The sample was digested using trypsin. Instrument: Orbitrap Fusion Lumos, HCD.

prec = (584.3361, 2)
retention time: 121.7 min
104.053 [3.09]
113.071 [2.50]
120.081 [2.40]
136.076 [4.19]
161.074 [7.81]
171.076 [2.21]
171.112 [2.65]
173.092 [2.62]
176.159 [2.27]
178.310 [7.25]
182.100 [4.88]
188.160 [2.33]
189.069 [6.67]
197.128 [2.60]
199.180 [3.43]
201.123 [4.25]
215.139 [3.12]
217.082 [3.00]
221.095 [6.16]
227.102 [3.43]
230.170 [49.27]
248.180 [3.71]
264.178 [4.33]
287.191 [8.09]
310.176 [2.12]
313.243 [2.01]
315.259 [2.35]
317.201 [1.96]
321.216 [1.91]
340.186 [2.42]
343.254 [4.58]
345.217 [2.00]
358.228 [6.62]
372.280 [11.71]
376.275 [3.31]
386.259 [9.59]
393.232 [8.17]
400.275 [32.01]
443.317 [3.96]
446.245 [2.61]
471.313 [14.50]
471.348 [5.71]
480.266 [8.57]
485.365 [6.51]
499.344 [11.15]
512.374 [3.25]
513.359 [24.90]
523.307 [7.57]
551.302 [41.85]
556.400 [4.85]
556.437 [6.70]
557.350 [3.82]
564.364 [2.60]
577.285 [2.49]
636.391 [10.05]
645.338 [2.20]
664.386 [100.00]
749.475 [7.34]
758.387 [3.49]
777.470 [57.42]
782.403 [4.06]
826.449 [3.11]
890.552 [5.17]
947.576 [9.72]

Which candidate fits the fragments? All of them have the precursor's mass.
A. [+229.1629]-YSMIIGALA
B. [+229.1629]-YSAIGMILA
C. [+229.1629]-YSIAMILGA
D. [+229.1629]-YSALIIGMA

[+229.1629]-YSALIIGMA, listed as D. The b and y ions that match come to 2 for A, 4 for B, 3 for C and 8 for D.

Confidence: very high, 99%
Ion assignments: 664.386 b4, 777.470 b5, 230.170 intact tag, 551.302 b3, 636.391 a4, 947.576 b7, 480.266 b2, 393.232 b1, 161.074 internal GM-CO, 523.307 a3, 749.475 a5, 189.069 internal GM, 221.095 y2, 890.552 b6, 136.076 immonium Y, 104.053 immonium M, 171.112 internal IG